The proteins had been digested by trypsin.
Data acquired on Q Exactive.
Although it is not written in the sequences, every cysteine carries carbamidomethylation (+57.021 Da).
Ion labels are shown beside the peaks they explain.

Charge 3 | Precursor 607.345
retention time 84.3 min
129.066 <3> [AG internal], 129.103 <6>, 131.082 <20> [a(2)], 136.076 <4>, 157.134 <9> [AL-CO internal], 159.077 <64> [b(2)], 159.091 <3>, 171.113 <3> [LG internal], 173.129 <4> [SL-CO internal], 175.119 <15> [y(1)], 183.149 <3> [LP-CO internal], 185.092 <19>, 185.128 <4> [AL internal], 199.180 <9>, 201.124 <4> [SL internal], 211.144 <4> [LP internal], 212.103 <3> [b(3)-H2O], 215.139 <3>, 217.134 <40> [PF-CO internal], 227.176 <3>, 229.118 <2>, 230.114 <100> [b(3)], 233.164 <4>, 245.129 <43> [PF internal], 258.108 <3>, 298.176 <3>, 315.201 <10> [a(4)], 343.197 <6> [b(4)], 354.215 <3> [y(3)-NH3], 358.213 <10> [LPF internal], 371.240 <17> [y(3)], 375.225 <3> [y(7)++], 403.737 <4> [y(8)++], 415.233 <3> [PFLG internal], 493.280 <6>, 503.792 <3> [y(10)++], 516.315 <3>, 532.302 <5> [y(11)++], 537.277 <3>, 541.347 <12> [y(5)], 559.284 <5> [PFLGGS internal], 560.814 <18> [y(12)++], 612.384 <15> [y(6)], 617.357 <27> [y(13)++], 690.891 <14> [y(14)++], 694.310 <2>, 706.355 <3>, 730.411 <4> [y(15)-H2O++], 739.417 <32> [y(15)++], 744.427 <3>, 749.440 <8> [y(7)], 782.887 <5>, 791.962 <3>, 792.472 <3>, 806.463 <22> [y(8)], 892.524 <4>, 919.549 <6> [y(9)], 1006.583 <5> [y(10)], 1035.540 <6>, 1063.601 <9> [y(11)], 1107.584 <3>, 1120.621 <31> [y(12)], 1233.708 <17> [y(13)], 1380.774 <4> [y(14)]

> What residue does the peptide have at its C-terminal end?
Residue: arginine (R).

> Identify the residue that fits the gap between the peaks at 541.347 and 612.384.
It works out to 71.037, which fits alanine (A) (residue mass 71.037).

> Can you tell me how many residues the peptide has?
19 amino acid residues.

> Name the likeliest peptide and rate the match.
SAALPFLGGSLGHAGLPVR (99%)

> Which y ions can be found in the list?
y1, y3, y5, y6, y7, y8, y9, y10, y11, y12, y13, y14 and y15.

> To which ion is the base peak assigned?
You are looking at b(3) at m/z 230.114, which corresponds to the first 3 residues (SAA), charge 1+.